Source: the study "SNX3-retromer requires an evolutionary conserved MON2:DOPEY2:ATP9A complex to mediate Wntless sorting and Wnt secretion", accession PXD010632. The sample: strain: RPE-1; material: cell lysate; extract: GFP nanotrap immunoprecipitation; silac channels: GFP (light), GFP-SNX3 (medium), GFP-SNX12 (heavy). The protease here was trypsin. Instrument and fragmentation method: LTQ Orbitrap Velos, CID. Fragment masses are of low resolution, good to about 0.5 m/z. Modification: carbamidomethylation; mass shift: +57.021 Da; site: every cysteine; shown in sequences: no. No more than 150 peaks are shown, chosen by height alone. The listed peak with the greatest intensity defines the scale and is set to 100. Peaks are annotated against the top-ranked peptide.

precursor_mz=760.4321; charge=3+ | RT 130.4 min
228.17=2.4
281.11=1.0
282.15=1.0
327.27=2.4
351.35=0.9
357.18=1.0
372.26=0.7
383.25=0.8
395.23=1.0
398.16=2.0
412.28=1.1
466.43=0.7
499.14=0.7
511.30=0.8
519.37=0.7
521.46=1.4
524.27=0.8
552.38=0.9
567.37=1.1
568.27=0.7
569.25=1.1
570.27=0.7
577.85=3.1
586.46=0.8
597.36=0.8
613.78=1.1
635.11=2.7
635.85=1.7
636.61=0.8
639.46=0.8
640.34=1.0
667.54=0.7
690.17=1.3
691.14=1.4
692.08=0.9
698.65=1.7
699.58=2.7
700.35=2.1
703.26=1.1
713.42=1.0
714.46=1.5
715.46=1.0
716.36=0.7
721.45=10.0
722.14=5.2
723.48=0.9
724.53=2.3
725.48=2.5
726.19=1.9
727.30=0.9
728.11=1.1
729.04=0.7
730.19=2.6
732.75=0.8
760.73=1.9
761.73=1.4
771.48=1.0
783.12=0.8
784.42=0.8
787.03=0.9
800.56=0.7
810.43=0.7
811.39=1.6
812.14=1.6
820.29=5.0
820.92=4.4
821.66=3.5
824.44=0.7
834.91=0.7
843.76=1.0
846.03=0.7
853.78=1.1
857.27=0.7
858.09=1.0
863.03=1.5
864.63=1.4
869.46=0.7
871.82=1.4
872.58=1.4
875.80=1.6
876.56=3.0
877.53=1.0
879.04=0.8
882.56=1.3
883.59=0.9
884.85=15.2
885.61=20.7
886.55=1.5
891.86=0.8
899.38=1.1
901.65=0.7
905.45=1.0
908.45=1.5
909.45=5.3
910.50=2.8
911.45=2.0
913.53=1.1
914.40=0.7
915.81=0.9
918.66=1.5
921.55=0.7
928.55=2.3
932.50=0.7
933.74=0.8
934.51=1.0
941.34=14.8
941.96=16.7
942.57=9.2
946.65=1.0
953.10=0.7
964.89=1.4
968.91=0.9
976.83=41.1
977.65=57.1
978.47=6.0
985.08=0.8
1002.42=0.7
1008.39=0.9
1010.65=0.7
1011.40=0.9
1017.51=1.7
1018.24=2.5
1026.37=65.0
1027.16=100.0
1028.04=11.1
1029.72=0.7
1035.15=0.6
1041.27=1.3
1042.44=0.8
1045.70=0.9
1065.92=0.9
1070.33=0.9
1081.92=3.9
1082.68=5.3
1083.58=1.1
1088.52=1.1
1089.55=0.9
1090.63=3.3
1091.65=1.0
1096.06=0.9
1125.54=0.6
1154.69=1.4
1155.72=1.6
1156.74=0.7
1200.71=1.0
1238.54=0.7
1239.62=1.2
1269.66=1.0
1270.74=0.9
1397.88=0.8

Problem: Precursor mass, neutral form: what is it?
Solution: 2278.274 Da [(m/z − 1.00728) × 3].

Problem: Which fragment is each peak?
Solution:
* 228.17 = b2
* 327.27 = b3
* 398.16 = b4
* 577.85 = y10^2
* 699.58 = y12^2
* 721.45 = y19-H2O^3
* 820.29 = y14^2
* 884.85 = y15^2
* 909.45 = y8
* 910.50 = y8 13C
* 941.96 = y16^2
* 976.83 = y17^2
* 1026.37 = y18^2
* 1090.63 = y19^2

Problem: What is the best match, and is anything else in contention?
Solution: VQVALEELQDLK(+4)GVWSELSK(+4)
Posterior probability: 99%

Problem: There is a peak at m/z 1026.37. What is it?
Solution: The m/z 1026.37 peak is y18^2, meaning the last 18 residues (VALEELQDLKGVWSELSK), charge 2+.

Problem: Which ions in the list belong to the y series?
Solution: y8, y10, y12, y14, y15, y16, y17, y18 and y19.

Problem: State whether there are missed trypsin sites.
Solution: No missed cleavages.